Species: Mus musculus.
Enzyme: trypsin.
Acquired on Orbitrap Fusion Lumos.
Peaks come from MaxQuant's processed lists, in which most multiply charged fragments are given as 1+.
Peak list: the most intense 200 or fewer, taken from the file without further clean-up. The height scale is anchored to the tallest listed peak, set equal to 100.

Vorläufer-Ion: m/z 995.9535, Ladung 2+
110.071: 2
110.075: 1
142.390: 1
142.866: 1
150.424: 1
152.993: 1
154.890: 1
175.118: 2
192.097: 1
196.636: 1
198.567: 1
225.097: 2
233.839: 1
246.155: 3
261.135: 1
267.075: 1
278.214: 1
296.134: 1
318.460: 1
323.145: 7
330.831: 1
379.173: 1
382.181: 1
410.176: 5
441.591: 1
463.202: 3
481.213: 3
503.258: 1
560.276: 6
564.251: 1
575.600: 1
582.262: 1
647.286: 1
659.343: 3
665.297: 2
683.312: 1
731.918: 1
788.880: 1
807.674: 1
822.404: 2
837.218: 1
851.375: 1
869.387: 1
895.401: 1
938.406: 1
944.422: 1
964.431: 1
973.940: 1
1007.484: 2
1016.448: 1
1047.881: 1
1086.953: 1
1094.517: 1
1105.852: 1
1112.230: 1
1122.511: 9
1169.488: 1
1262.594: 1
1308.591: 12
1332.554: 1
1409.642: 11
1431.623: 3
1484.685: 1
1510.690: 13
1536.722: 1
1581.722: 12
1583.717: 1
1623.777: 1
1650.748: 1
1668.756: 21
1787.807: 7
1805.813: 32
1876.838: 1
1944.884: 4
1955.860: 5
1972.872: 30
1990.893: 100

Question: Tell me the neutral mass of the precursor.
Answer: 1989.892 Da; that is (m/z − 1.00728) times 2.

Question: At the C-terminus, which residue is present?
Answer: Arginine (R)

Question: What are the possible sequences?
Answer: NAHSATTWS[Formyl]GQYVGGAEAR [high]

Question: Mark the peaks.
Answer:
mz,ion
1990.893,precursor
1805.813,y17
1668.756,y16
1510.690,y14
1308.591,y12
1581.722,y15
1409.642,y13
1122.511,y11
323.145,b3
1787.807,y17-H2O
560.276,y6
410.176,b4
1431.623,b13
481.213,b5
463.202,b5-H2O
659.343,y7
246.155,y2
110.071,imm(H)
175.118,y1
1007.484,y10
225.097,internal-HS
822.404,y8
665.297,b7-H2O
1876.838,y18
582.262,b6
1169.488,b11
564.251,b6-H2O
1332.554,b12
503.258,y5
869.387,b8
1650.748,y16-H2O
296.134,internal-AHS
683.312,b7
851.375,b8-H2O
382.181,a4

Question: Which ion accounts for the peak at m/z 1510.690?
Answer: m/z: 1510.690 | Ion: y14 | Description: the last 14 residues (TTWSGQYVGGAEAR), charge 1+